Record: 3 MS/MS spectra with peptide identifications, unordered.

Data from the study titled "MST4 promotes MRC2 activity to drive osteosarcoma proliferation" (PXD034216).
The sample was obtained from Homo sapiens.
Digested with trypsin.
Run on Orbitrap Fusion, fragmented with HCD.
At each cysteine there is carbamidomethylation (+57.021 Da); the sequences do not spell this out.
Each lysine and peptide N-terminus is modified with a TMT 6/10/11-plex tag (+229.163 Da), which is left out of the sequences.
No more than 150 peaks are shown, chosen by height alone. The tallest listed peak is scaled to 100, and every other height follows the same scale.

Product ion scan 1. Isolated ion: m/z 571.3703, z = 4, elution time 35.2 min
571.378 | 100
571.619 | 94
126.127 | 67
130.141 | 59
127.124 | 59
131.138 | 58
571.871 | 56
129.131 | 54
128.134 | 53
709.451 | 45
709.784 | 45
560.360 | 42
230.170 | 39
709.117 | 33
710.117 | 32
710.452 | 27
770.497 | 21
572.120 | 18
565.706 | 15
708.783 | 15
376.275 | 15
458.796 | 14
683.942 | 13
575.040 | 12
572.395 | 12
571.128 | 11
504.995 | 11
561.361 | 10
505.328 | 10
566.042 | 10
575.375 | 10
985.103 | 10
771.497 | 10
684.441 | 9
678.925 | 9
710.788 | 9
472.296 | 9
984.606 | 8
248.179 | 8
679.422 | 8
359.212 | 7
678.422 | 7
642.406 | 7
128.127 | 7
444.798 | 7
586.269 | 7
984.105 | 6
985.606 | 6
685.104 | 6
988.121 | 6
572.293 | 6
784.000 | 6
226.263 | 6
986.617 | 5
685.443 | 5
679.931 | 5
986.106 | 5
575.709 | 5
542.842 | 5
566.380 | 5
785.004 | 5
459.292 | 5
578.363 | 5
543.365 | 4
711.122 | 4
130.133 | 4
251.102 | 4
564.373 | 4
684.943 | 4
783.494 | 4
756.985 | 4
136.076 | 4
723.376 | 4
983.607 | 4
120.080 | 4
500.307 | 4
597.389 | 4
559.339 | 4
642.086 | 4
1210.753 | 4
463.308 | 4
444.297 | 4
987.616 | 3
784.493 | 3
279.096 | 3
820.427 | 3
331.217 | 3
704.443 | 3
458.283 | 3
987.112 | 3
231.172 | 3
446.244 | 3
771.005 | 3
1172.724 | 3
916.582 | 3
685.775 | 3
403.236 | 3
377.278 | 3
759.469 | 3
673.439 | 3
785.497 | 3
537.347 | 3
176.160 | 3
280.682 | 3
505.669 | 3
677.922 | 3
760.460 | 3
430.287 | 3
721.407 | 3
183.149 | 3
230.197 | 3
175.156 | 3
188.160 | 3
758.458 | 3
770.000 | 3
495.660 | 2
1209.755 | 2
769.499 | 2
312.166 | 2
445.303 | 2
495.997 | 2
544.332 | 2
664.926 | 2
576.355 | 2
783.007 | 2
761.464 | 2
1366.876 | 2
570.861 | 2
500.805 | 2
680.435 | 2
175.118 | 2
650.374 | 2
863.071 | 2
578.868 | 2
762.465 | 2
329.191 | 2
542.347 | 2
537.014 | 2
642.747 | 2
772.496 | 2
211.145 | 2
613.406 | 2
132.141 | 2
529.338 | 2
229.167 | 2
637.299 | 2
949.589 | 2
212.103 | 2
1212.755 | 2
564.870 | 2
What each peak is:
y1 376.275
y2 463.308
y3 560.360
y3(2+) 280.682
y4 673.439
y5 770.497
y6(2+) 564.373
y9 1366.876
y9(2+) 683.942
y12(3+) 642.086
b1 359.212
b2 446.244
b4 916.582
b4(2+) 458.796
b6(2+) 542.842
b7(2+) 578.363
b8(2+) 756.985
b8(3+) 504.995
b9(3+) 537.347
b10(3+) 575.040
y3-H2O 542.347
a1 331.217
internal KPAA 597.389
whole tag 230.170
reporter 126.127
reporter 127.124
reporter 128.127
reporter 128.134
reporter 129.131
reporter 130.133
reporter 130.141
reporter 131.138
reporter+i 132.141
whole tag+i 231.172
y1+i 377.278
b8(3+)+i 505.328
y3+i 561.361
y6(2+)+i 564.870
b10(3+)+i 575.375
b10(3+)+2i 575.709
b7(2+)+i 578.868
y9(2+)+i 684.441
y9(2+)+2i 684.943
y9(2+)+3i 685.443
y5+i 771.497
y5+2i 772.496
Putative peptide: ESLKPAAKPLPSK, 99%
Molecular formula: C94[13C]16H188N20[15N]4O26 | Calculated monoisotopic mass: 2281.4545 Da | Bond coverage: 10 of 12 | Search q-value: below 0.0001 | Organism: Homo sapiens | Order not fixed by the main ion series: L3-K4, P5-A6

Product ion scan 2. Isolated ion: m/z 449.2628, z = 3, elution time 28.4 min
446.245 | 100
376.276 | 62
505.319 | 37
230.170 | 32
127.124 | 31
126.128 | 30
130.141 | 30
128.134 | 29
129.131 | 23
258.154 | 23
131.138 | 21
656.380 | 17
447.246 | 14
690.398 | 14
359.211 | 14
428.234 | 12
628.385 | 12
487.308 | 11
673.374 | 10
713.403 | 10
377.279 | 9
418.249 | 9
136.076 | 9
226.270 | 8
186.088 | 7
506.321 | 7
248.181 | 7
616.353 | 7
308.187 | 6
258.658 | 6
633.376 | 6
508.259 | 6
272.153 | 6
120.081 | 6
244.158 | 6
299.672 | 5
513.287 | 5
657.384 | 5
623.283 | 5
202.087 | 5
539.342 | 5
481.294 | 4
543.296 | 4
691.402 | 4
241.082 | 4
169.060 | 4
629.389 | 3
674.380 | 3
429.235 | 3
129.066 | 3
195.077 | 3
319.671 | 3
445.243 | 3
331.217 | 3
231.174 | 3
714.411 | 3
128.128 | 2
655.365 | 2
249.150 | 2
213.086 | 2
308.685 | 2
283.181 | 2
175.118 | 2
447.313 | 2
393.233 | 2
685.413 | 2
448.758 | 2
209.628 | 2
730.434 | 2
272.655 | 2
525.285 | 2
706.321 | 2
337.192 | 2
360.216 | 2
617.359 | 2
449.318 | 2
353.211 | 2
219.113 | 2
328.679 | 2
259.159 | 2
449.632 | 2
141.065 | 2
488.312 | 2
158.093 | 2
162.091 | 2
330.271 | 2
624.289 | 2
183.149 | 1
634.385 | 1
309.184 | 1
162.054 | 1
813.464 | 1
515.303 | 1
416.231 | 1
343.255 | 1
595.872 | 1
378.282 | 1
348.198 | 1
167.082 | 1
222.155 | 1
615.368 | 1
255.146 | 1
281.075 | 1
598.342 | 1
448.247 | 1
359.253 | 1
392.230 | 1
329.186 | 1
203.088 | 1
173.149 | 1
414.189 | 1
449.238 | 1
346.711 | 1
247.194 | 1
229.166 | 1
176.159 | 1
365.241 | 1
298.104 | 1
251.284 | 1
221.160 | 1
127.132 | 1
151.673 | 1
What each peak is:
y1 376.276
y2 505.319
y3 633.376
y4 690.398
b1 359.211
b2 446.245
b3 543.296
b4 656.380
b5 713.403
y2-H2O 487.308
y2-H2O(2+) 244.158
y3-H2O 615.368
y3-NH3 616.353
y3-H2O(2+) 308.187
y4-NH3 673.374
y4-NH3(2+) 337.192
b2-H2O 428.234
b3-H2O 525.285
a1 331.217
a2 418.249
a3 515.303
a4 628.385
internal GQ-CO 158.093
internal GQ 186.088
whole tag 230.170
reporter 126.128
reporter 127.124
reporter 127.132
reporter 128.128
reporter 128.134
reporter 129.131
reporter 130.141
reporter 131.138
whole tag+i 231.174
b1+i 360.216
y1+i 377.279
y1+2i 378.282
b2-H2O+i 429.235
b2+i 447.246
b2+2i 448.247
y2-H2O+i 488.312
y2+i 506.321
y3-NH3+i 617.359
a4+i 629.389
y3+i 634.385
b4+i 657.384
y4-NH3+i 674.380
y4+i 691.402
b5+i 714.411
Putative peptide: ESPLGQEK, 99%
Molecular formula: C53[13C]8H102N12[15N]2O19 | Calculated monoisotopic mass: 1344.7655 Da | Bond coverage: 7 of 7 | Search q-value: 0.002 | Organism: Homo sapiens | Order not fixed by the main ion series: none

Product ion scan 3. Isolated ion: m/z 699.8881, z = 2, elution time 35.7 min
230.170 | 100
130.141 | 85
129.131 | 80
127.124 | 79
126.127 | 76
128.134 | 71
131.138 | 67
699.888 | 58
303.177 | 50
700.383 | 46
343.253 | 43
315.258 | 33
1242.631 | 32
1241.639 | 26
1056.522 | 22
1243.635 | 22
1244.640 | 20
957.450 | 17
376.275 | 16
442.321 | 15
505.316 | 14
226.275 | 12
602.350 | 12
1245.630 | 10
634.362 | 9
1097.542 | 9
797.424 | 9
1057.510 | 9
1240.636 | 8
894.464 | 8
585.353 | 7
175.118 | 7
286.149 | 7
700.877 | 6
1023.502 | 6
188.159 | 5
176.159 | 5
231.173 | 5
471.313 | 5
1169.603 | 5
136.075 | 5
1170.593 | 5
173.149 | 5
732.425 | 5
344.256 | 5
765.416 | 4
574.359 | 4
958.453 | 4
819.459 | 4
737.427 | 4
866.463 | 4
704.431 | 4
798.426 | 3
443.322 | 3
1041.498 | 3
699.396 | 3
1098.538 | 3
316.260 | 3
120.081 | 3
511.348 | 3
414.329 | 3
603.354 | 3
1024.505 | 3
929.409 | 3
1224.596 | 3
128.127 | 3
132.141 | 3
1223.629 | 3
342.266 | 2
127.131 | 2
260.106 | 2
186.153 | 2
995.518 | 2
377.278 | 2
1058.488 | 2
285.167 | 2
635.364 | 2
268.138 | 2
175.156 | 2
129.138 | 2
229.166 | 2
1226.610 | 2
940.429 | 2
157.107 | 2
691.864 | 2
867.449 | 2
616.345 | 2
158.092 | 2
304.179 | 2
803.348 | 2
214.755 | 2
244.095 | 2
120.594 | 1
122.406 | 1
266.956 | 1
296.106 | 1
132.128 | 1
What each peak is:
y1 376.275
y2 505.316
y3 634.362
y4 797.424
y5 957.450
y6 1056.522
b1 343.253
b2 442.321
b3 602.350
b4 765.416
b5 894.464
b6 1023.502
y3-H2O 616.345
y5-NH3 940.429
a1 315.258
a2 414.329
a3 574.359
a5 866.463
parent(2+) 699.888
Imm-Y 136.075
whole tag 230.170
reporter 126.127
reporter 127.124
reporter 127.131
reporter 128.127
reporter 128.134
reporter 129.131
reporter 129.138
reporter 130.141
reporter 131.138
reporter+i 132.141
whole tag+i 231.173
a1+i 316.260
b1+i 344.256
y1+i 377.278
b2+i 443.322
b3+i 603.354
y3+i 635.364
parent(2+)+i 700.383
y4+i 798.426
y5+i 958.453
b6+i 1024.505
Putative peptide: IVCYEEK, 99%
Molecular formula: C57[13C]8H105N11[15N]2O18S | Calculated monoisotopic mass: 1397.7630 Da | Bond coverage: 6 of 6 | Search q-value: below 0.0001 | Organism: Homo sapiens | Order not fixed by the main ion series: none